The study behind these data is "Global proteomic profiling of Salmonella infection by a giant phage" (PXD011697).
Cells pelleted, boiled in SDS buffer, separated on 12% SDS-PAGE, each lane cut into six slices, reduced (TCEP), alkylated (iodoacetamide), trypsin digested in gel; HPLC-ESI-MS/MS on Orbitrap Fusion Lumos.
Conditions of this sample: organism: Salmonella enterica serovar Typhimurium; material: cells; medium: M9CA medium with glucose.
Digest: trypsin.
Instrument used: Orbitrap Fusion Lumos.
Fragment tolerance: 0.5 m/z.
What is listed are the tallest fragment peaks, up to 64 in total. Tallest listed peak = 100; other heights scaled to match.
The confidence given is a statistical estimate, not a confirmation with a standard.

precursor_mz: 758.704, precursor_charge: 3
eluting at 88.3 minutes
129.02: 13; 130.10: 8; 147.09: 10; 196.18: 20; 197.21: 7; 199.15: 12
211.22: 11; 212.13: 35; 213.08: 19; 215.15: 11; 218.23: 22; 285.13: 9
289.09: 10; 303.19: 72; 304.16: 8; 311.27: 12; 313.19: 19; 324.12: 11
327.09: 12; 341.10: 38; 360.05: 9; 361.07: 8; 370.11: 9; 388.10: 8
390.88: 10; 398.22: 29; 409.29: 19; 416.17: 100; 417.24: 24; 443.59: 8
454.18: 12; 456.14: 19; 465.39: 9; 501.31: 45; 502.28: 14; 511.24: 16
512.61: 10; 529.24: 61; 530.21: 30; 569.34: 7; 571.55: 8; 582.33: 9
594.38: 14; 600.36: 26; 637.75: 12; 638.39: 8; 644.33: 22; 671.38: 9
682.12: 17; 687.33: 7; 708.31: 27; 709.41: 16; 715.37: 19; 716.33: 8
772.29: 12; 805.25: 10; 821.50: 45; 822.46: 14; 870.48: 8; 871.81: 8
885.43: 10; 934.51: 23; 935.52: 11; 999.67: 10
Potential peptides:
1. (+26)-EM(ox)LIADGIDPNELLNSMSAAK (0.90)
Mods: an acetaldehyde adduct on the N-terminus and oxidation on M2; Monoisotopic mass: 2273.0919 Da; Explained intensity: 49%; Backbone bonds with an ion: 13 of 20; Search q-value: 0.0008; Neutral mass: 2273.090 Da; Order not fixed by the main ion series: E1-M2, G7-I8, D9-E12, S16-S18
Assignments:
* 147.09 = y1
* 218.23 = y2
* 289.09 = y3
* 594.38 = y6
* 708.31 = y7
* 821.50 = y8
* 934.51 = y9
* 303.19 = b2
* 416.17 = b3
* 529.24 = b4
* 600.36 = b5
* 715.37 = b6
* 885.43 = b8
* 285.13 = b2-H2O
* 398.22 = b3-H2O
* 582.33 = b5-H2O
* 687.33 = a6
* 417.24 = b3 iso1
* 709.41 = y7 iso1
* 716.33 = b6 iso1
* 822.46 = y8 iso1
* 935.52 = y9 iso1